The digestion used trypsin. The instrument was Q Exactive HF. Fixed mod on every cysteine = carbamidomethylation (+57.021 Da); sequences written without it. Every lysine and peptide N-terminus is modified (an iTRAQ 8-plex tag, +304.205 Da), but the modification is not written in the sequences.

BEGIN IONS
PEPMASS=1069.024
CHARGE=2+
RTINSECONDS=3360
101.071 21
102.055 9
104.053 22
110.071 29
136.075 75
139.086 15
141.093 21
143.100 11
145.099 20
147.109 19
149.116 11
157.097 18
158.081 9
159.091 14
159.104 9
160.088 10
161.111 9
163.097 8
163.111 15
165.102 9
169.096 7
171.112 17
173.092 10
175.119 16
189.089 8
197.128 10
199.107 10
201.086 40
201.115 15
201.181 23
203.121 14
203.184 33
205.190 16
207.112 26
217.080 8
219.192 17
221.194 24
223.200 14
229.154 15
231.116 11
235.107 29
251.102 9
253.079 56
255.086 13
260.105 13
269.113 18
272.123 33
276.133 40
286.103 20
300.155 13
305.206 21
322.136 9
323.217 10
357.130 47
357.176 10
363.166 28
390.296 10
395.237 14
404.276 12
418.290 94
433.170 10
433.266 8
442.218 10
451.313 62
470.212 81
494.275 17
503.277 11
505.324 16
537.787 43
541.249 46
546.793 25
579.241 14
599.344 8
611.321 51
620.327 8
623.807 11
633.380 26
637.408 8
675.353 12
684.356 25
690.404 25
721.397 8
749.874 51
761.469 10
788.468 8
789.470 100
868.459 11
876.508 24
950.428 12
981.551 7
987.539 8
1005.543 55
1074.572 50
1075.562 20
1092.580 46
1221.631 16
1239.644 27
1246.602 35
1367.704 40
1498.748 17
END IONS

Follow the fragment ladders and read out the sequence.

Neutral precursor mass: 2136.033 Da, from m/z 1069.024 at charge 2+.

The b ladder begins at 1.007 (a proton) and is read from the N-terminus:
b1 418.290: +417.283 = L/I with the terminal +304.21
b2 505.324: +87.034 = S
b3 633.380: +128.056 = Q
b4 690.404: +57.024 = G
b5 789.470: +99.066 = V
b6 876.508: +87.038 = S
b7 1005.543: +129.035 = E
b8 1092.580: +87.037 = S
b9 1239.644: +147.064 = F
b10 1367.704: +128.060 = Q
b11 1498.748: +131.044 = M
How far from the last b ion to MH+ minus water? 620.28 = residues left unassigned

Result: LSQGVSESFQM<620.28>, incomplete where a mass is shown. Any L could be I.

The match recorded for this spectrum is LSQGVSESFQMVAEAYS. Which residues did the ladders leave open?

The gap of 620.28 is VAEAYS, calculated 620.281.
Calculated mass 2136.035 Da; observed 2136.033 Da.

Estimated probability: 0.99
Interpreted peaks: {"269.113": "y2", "418.290": "b1", "505.324": "b2", "633.380": "b3", "690.404": "b4", "789.470": "b5", "876.508": "b6", "1005.543": "b7", "1092.580": "b8", "1239.644": "b9", "1367.704": "b10", "1498.748": "b11", "251.102": "y2-H2O", "322.136": "y3-H2O", "987.539": "b7-H2O", "1074.572": "b8-H2O", "1075.562": "b8-NH3", "1221.631": "b9-H2O", "390.296": "a1", "272.123": "internal AEA", "300.155": "internal VAE", "363.166": "internal SFQ", "101.071": "Q immonium", "102.055": "E immonium", "104.053": "M immonium", "136.075": "Y immonium"}